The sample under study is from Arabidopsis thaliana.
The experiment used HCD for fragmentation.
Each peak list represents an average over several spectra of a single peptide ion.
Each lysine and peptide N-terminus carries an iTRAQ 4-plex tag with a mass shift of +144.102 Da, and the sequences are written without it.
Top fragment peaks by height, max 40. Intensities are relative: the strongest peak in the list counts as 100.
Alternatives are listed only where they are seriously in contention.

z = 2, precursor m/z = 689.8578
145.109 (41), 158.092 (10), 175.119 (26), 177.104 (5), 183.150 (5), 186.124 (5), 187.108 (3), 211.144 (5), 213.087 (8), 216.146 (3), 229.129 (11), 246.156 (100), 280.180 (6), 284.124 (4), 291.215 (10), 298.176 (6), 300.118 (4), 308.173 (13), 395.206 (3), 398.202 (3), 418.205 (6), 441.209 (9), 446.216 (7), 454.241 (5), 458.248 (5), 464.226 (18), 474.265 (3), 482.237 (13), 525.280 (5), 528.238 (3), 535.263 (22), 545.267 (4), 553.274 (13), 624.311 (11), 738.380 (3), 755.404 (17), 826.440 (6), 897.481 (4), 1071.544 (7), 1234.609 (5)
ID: YSSAAPLSPDAR
Probability: 99%
Modified residues: only the fixed ones; Elemental formula: C57[13C]3H95N16[15N]O20; Intensity explained: 87%; Backbone bonds with an ion: 8 of 11; Protein match: PsbP domain-containing protein 5, chloroplastic (PPD5, P82715); Location: 128-139
Identified fragments:
145.109 41 intact tag
158.092 10 y1-NH3
175.119 26 y1
177.104 5 ?
183.150 5 internal PL-CO
186.124 5 ?
187.108 3 ?
211.144 5 internal PL
213.087 8 internal PD
216.146 3 ?
229.129 11 y2-NH3
246.156 100 y2
280.180 6 a1
284.124 4 internal PDA
291.215 10 ?
298.176 6 internal PLS
300.118 4 internal SPD
308.173 13 b1
395.206 3 b2
398.202 3 ?
418.205 6 ?
441.209 9 y4-NH3
446.216 7 ?
454.241 5 a3
458.248 5 ?
464.226 18 b3-H2O
474.265 3 ?
482.237 13 b3
525.280 5 a4
528.238 3 y5-NH3
535.263 22 b4-H2O
545.267 4 y5
553.274 13 b4
624.311 11 b5
738.380 3 y7-NH3
755.404 17 y7
826.440 6 y8
897.481 4 y9
1071.544 7 y11
1234.609 5 ?